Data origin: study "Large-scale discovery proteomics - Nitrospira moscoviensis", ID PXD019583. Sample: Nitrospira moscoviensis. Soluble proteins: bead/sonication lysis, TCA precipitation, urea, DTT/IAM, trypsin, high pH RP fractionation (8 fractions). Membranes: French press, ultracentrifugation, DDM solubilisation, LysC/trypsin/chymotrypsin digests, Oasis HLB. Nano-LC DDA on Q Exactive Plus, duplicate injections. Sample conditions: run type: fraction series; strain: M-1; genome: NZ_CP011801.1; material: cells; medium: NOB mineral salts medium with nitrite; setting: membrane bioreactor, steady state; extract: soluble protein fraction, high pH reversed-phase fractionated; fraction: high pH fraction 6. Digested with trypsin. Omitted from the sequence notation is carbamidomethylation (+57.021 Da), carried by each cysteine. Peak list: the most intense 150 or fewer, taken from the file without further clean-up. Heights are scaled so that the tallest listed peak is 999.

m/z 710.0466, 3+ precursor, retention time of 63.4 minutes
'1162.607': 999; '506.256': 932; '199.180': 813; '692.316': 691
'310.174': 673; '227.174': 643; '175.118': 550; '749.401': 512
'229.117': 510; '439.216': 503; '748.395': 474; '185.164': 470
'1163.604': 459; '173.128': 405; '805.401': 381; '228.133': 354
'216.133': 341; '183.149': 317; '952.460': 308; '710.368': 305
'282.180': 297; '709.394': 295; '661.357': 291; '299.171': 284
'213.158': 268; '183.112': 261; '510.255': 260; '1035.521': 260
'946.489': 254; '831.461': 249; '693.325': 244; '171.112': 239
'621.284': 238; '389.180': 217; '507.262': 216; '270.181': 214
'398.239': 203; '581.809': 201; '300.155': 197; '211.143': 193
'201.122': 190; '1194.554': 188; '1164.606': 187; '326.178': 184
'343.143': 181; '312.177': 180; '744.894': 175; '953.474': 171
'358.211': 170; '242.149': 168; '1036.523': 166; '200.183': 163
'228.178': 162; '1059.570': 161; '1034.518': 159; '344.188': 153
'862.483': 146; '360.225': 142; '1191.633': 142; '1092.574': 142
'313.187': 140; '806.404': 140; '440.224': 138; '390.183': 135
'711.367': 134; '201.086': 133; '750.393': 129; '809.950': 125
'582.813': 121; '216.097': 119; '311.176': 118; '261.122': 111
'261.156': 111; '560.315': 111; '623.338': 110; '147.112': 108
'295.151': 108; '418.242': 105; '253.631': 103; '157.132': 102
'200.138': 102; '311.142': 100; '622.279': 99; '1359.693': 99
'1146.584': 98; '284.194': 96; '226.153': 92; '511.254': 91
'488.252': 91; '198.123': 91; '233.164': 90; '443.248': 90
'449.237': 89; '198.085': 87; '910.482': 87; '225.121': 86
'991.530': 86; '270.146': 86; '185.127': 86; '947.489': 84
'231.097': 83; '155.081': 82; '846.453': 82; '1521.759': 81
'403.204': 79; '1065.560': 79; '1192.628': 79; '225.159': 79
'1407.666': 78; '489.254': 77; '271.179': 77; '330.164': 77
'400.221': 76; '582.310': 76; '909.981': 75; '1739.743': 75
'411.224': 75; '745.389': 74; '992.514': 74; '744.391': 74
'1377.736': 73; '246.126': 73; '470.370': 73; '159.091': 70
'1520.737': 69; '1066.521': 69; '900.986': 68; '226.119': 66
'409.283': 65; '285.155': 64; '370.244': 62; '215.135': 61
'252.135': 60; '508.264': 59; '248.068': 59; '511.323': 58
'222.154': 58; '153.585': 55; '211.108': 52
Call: [-17.0265]-QVVEALQSKPLFIADGHHR
Reliability: very high
Modified residues: cyclisation to pyroglutamate on the N-terminus | Monoisotopic mass: 2127.1225 Da | Precursor mass error: -2.1 ppm | Backbone bonds with an ion: 16 of 18 | Protein match: DUF1015 domain-containing protein (NITMOv2_3738, A0A0K2GH05) | Taxon: Nitrospira moscoviensis | Observed mass: 2127.118 Da
Fragment ions:
175.12  y1
183.11  a2
211.11  b2
225.12  y3++
253.63  y4++
282.18  a3
295.15  y2-NH3
300.16  VEA internal
310.17  b3
311.14  y5++
311.18  b3 iso1
312.18  y2
313.19  ALQ internal
358.21  PLF internal
403.20  y7++
411.22  a4
439.22  b4
449.24  y3
506.26  y4
507.26  y4 iso1
508.26  y4 iso2
510.26  b5
511.25  b5 iso1
581.81  y10++
582.31  y10++ iso1
621.28  y5
623.34  b6
692.32  y6
693.33  y6 iso1
744.39  y13-H2O++
744.89  y13-NH3++
745.39  y13-NH3++ iso1
805.40  y7
806.40  y7 iso1
809.95  y14++
900.99  y16-H2O++
909.98  y16++
910.48  y16++ iso1
952.46  y8
1065.56  y9
1162.61  y10
1163.60  y10 iso1
1164.61  y10 iso2
1377.74  y12